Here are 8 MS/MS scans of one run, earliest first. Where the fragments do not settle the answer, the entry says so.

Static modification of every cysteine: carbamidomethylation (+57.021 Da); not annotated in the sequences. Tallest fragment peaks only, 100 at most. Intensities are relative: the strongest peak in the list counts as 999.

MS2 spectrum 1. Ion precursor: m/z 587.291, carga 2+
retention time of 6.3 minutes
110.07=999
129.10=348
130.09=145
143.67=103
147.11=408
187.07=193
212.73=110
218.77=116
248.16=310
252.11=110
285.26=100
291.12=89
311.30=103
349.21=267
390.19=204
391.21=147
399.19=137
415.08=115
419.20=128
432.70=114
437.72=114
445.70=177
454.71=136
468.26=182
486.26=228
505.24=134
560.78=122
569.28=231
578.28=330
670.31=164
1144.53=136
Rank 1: none found

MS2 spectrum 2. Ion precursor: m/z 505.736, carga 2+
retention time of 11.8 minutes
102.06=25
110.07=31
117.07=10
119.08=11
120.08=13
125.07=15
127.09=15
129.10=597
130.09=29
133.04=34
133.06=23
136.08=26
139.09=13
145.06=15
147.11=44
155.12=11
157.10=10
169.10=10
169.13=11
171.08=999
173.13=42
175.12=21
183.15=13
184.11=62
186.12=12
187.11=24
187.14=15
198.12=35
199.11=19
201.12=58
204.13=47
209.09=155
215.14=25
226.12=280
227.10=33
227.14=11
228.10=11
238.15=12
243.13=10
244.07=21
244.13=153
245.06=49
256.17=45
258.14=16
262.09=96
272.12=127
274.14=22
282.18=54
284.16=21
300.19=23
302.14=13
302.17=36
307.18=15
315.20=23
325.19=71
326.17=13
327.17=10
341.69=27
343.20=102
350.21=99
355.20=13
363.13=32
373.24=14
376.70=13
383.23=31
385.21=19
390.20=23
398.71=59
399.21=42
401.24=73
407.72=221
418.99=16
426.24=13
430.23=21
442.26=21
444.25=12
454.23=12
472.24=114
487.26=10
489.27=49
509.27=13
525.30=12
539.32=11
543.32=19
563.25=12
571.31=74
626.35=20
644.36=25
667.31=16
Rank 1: no peptide assigned

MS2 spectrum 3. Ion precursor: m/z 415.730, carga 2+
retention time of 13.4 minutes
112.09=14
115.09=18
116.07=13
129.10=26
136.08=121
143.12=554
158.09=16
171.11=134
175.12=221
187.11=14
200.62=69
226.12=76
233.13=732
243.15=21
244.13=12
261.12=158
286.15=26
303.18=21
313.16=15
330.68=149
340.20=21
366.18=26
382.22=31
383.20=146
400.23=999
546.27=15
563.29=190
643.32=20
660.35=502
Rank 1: AVPYPQR
Posterior probability: 0.90
Calculated mass: 829.4446 Da; Organism: Bos taurus
Labelled peaks:
112.09: Imm-R-17
136.08: Imm-Y
143.12: a2
158.09: y1-17
171.11: b2
175.12: y1
226.12: internal-PQ
233.13: internal-PY-28
261.12: internal-PY
286.15: y2-17
303.18: y2
330.68: y5^2+
382.22: y3-18
383.20: y3-17
400.23: y3
546.27: y4-17
563.29: y4
643.32: y5-17
660.35: y5

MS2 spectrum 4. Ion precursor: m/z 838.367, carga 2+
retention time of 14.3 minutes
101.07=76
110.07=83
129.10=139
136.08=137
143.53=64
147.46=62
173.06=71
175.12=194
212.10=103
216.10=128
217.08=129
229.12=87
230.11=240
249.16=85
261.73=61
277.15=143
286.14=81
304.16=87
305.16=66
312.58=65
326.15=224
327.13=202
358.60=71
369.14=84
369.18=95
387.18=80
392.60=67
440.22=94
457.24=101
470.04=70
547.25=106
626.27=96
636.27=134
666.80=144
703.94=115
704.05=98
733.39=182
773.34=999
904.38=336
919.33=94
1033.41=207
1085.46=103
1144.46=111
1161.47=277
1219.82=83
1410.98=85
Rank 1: LGDTQQEMPENEER
Posterior probability: 0.99
Calculated mass: 1674.7155 Da; Organism: Pteropus alecto
Labelled peaks:
101.07: Imm-Q
173.06: internal-GD
175.12: y1
212.10: internal-TQ-18
217.08: internal-DT
230.11: internal-TQ
286.14: b3
304.16: y2
369.18: b4-18
387.18: b4
547.25: y4
626.27: b6-17
636.27: y10-18^2+
773.34: y6
904.38: y7
1033.41: y8
1144.46: y9-17
1161.47: y9

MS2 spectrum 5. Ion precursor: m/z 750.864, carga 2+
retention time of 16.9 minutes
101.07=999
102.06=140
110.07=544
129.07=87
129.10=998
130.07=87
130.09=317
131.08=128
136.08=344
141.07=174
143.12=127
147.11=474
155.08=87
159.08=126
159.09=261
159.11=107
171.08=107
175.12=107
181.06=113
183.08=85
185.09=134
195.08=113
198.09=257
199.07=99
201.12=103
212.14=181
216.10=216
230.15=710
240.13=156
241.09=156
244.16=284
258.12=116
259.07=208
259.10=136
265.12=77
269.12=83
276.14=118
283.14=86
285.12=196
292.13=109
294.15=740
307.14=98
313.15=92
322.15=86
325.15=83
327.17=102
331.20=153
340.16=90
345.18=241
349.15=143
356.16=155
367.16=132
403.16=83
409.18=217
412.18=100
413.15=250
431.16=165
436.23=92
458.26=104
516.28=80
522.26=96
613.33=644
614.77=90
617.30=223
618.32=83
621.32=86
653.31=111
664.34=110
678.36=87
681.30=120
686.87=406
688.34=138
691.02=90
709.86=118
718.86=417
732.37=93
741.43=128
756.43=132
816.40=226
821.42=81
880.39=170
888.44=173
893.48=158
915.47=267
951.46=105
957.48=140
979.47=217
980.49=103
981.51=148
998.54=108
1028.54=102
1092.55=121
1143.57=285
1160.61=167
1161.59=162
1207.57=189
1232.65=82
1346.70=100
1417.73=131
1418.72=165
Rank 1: [-17.0265]-QM[+15.9949]ATLHAQVIDM[+15.9949]K
Posterior probability: 0.99
Calculated mass: 1499.7112 Da; Organism: Pteropus alecto
Labelled peaks:
101.07: Imm-Q
110.07: Imm-H
129.10: y1-18
130.09: y1-17
147.11: y1
195.08: b2-64
230.15: y2-64
259.07: b2
276.14: y2-18
294.15: y2
345.18: y3-64
367.16: b4-64
403.16: a4
409.18: y3
413.15: b4-18
431.16: b4
436.23: internal-HAQV
458.26: y4-64
522.26: y4
617.30: b6-64
621.32: y5
681.30: b6
688.34: b7-64
718.86: precursor-64^2+
732.37: y6-17
756.43: y7-64
816.40: b8-64
880.39: b8
893.48: y8-64
915.47: b9-64
957.48: y8
979.47: b9
1028.54: b10-64
1092.55: b10
1143.57: b11-64
1207.57: b11

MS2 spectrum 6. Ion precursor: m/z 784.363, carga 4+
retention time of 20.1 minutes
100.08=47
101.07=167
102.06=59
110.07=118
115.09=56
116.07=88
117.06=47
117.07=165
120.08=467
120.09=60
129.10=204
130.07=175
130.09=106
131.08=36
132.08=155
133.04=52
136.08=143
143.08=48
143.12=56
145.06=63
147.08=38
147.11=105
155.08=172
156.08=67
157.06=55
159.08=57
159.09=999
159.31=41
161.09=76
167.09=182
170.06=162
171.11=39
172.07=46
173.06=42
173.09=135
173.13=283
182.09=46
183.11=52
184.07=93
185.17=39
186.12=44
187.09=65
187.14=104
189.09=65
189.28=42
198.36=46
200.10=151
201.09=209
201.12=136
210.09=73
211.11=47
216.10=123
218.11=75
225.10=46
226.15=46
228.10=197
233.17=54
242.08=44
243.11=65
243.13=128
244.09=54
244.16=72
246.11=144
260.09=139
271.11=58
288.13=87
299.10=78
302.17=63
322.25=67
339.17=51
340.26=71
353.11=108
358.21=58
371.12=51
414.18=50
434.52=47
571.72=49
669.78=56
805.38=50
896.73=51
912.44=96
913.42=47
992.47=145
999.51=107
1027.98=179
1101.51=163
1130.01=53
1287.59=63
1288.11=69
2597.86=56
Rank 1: not identified

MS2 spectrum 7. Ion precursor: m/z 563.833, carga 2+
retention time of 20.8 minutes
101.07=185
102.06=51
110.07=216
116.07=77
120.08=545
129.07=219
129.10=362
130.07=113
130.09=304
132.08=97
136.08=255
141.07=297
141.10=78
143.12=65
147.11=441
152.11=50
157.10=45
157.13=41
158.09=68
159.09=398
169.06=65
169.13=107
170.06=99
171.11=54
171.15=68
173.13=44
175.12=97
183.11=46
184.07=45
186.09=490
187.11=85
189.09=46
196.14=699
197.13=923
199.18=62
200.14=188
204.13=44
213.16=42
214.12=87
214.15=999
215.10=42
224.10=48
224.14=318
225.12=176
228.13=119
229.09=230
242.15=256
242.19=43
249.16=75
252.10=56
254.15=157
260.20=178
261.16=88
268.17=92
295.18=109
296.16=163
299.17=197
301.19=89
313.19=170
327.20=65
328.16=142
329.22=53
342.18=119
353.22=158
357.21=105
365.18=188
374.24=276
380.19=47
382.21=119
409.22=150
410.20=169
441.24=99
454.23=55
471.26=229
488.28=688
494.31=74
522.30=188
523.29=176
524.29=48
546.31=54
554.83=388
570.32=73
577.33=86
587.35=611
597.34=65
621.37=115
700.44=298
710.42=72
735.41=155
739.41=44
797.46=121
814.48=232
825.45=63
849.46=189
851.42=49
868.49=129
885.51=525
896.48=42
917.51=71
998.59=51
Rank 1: QLANLVNNLK
Posterior probability: 0.99
Calculated mass: 1125.6506 Da; Organism: Pteropus alecto
Labelled peaks:
101.07: a1
129.10: y1-18
130.09: y1-17
147.11: y1
158.09: internal-AN-28
186.09: internal-AN
200.14: internal-NL-28
213.16: internal-LV
214.12: internal-VN
214.15: a2
224.14: b2-18
225.12: b2-17
228.13: internal-NL
229.09: internal-NN
242.15: b2
242.19: y2-18
260.20: y2
295.18: b3-18
296.16: b3-17
299.17: internal-LAN
313.19: b3
327.20: internal-NLV
328.16: internal-VNN
342.18: internal-NNL
357.21: y3-17
374.24: y3
409.22: b4-18
410.20: b4-17
441.24: internal-NLVN
471.26: y4-17
488.28: y4
522.30: b5-18
523.29: b5-17
554.83: precursor-18^2+
570.32: y5-17
587.35: y5
621.37: b6-18
700.44: y6
735.41: b7-18
797.46: y7-17
814.48: y7
849.46: b8-18
868.49: y8-17
885.51: y8
998.59: y9

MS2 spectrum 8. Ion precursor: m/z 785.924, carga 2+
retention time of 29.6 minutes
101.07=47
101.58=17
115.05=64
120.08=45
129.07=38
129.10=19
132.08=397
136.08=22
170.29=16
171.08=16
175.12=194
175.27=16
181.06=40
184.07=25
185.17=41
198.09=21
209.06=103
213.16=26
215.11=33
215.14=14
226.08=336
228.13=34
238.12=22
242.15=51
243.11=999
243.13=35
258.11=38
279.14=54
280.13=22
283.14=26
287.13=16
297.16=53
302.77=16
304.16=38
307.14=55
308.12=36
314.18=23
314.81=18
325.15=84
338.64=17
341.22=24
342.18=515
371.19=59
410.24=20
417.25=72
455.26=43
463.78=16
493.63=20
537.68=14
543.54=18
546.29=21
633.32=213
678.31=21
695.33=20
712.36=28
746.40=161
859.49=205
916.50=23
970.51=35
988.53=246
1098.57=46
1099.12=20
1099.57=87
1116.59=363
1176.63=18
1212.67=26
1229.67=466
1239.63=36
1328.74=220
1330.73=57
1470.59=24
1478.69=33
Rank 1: NQVLQELISELER
Posterior probability: 0.99
Calculated mass: 1569.8362 Da; Organism: Pteropus alecto
Labelled peaks:
101.07: Imm-Q
175.12: y1
185.17: internal-VL-28
213.16: internal-VL
215.11: a2
226.08: b2-17
228.13: internal-QV
242.15: internal-LQ
243.11: b2
258.11: internal-QE
287.13: y2-17
304.16: y2
314.18: a3
325.15: b3-17
341.22: internal-QVL
342.18: b3
371.19: internal-LQE
417.25: y3
455.26: b4
546.29: y4
633.32: y5
695.33: b6-17
712.36: b6
746.40: y6
859.49: y7
970.51: y8-18
988.53: y8
1098.57: y9-18
1099.57: y9-17
1116.59: y9
1229.67: y10
1328.74: y11

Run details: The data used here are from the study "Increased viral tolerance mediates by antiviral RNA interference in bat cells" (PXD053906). The sample comes from Pteropus alecto. The study asks whether bat cells use antiviral RNA interference and how Dicer and pattern-recognition receptors such as RIG-I engage viral double-stranded RNA. Bat kidney cells (PaKi) were infected with Sindbis virus, and dsRNA-bound proteins were pulled down with the J2 anti-dsRNA antibody or control IgG, in triplicate, for proteomic comparison. The sample: strain: PaKi (bat kidney cell line); material: cell lysate immunoprecipitate; treatment: Sindbis virus (SINV-GFP) infection; dose: MOI 0.5; time: 24 h post infection; extract: IgG control pull-down. Peptides were generated by digestion with trypsin. Spectra were acquired by HCD fragmentation; the instrument was Q Exactive HF.